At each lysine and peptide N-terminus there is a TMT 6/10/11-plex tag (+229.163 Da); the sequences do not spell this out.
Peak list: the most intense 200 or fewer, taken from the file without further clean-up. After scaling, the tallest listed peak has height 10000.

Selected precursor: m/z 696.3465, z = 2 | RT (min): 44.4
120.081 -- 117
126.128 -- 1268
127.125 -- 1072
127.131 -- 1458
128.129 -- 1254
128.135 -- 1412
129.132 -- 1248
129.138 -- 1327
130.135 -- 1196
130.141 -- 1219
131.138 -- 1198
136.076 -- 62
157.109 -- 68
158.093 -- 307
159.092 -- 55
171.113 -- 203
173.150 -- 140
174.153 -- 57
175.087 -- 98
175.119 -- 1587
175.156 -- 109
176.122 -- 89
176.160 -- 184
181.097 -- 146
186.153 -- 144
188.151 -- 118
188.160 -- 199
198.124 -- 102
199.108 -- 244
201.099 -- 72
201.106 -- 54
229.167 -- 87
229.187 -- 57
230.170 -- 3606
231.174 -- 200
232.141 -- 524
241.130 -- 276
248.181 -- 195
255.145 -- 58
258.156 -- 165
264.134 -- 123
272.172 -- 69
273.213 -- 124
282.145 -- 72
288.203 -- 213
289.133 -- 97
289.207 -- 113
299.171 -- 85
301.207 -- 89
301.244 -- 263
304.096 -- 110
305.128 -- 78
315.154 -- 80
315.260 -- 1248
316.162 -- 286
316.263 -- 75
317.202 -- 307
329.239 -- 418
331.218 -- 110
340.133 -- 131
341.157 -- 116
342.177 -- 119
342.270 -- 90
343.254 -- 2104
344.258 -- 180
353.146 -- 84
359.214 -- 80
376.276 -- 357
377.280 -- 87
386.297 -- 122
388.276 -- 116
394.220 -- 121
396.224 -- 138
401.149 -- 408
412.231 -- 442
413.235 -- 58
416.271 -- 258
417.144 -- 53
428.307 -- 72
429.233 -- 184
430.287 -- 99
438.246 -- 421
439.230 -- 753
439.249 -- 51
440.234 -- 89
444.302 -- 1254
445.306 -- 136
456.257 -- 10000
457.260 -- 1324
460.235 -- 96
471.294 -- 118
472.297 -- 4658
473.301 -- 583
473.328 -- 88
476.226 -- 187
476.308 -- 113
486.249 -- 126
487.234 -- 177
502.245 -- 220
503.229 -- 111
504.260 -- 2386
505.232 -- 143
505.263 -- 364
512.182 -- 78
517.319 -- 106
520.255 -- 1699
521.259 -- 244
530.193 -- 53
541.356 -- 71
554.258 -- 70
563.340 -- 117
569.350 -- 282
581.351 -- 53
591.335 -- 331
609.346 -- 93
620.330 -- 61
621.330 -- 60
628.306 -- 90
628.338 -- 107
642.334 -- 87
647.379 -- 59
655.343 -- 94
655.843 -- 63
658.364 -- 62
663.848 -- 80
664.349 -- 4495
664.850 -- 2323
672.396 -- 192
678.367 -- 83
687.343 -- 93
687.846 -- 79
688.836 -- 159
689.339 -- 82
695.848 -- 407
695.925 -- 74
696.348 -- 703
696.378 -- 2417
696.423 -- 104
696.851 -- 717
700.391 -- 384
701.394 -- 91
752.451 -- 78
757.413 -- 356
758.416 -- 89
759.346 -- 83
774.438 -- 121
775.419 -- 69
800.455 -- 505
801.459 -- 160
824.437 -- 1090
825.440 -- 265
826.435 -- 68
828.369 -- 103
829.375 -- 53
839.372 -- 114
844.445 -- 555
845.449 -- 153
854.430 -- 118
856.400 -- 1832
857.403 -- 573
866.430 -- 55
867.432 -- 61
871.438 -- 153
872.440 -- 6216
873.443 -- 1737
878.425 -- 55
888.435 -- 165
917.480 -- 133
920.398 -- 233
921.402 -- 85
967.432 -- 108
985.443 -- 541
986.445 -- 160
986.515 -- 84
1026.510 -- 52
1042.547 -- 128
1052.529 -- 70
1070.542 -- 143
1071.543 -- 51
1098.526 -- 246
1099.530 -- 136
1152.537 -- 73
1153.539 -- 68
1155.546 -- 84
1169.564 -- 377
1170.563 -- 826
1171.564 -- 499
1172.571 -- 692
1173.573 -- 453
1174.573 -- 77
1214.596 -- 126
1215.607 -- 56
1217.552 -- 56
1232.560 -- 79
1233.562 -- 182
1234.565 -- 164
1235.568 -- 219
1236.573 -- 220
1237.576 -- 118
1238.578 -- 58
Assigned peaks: y4-CH4SO (456.257); b6 (872.440); b2 (472.297); p-CH4SO 2+ (664.349); cleaved tag (230.170); p-CH4SO 2+ isotope (664.850); b1 (343.254); y8-CH4SO (856.400); b6 isotope (873.443); y4 (520.255); y1 (175.119); tag reporter (127.131); tag reporter (128.135); tag reporter (129.138); y4-CH4SO isotope (457.260); tag reporter (126.128); tag reporter (128.129); a2 (444.302); tag reporter (129.132); a1 (315.260); tag reporter (130.141); tag reporter (131.138); tag reporter (130.135); tag reporter (127.125); p 2+ isotope (696.851); p 2+ (696.348); b2 isotope (473.301); y8-CH4SO isotope (857.403); a6 (844.445); y9-CH4SO (985.443); PMGD internal (401.149); b4 (700.391); b5 (757.413); y1-NH3 (158.093); b3 (569.350); y4 isotope (521.259); y8 (920.398); y4-H2O (502.245); cleaved tag isotope (231.174); a4 (672.396); b1 isotope (344.258); y2-CH4SO (258.156); y9-CH4SO isotope (986.445); a6 isotope (845.449); b8 (1070.542); a2 isotope (445.306); a8 (1042.547); b6-H2O (854.430); y4-NH3 (503.229); MGD internal (304.096); p-H2O 2+ (687.343); b4 isotope (701.394); y6-CH4SO (628.306); y1 isotope (176.122); b5 isotope (758.416); y8 isotope (921.402); y7-CH4SO (759.346); p-H2O 2+ isotope (687.846); y2-NH3 (305.128); a1 isotope (316.263); a3 (541.356); b8-H2O (1052.529); y1-H2O (157.109); b8 isotope (1071.543)
Top hit: LEPMGDPTM[+15.9949]R
Confidence: near certain
Mods: oxidation on M9 | Elemental formula: C55[13C]4H99N14[15N]O19S2 | Theoretical neutral mass: 1390.6788 Da | Mass error: -0.2 ppm | Explained intensity: 71% | Cleavages seen: 8 of 9 | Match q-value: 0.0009

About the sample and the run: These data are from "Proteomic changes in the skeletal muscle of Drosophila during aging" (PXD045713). The analysed material came from Drosophila melanogaster. Sample conditions: run type: fraction series; strain: w1118; material: thorax (skeletal muscle), male; mixed conditions: age 1 week and 8 weeks; fraction: 14. Digestion was done with trypsin. Instrument: Orbitrap Fusion, HCD.